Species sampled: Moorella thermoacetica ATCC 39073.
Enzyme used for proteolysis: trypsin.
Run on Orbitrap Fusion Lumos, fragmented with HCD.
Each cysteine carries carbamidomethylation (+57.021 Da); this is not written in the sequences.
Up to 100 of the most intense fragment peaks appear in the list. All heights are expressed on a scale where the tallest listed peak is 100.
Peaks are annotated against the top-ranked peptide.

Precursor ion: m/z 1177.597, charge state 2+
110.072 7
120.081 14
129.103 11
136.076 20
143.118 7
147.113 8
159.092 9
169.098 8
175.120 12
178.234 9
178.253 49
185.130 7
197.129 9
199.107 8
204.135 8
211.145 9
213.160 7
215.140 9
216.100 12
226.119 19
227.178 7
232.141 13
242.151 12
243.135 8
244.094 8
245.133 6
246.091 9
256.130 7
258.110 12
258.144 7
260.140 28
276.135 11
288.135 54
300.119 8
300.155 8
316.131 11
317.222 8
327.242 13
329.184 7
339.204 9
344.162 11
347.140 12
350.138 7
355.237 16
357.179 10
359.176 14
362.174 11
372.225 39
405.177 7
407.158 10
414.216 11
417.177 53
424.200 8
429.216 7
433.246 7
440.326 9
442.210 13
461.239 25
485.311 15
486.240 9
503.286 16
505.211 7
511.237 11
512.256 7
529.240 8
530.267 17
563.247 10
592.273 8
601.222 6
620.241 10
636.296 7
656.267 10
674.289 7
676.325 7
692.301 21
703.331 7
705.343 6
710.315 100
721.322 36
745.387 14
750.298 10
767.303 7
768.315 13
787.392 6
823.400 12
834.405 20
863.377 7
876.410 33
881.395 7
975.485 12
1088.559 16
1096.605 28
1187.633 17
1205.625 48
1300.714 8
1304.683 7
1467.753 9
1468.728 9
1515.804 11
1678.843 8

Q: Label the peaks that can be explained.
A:
y2 +KG 204.14
y3 +L 317.22
y5 +GE 503.29
y7 +SD 705.34
y9 +GN 876.41
y10 +V 975.49
y11 +L 1088.56
y12 +V 1187.63
y13 +L 1300.71
y15 +SQ 1515.80
y16 +Y 1678.84
b5 563.25
b6 +L 676.33
b3-H2O 288.14
b4-NH3 417.18
int(GEL) 300.16
int(SQL) 329.18
int(FQE) 405.18
imm F 120.08
imm Y 136.08

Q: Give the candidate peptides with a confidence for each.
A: SAFQELYSQLVLVGNSDGELKG [secure]
Probably mixed in: TWEILNEYVPTYVMELPQK, 2+, precursor 1177.10. Ions: y1 147.11, y3 372.23, y4 485.31, y10 1205.63, y12 1467.75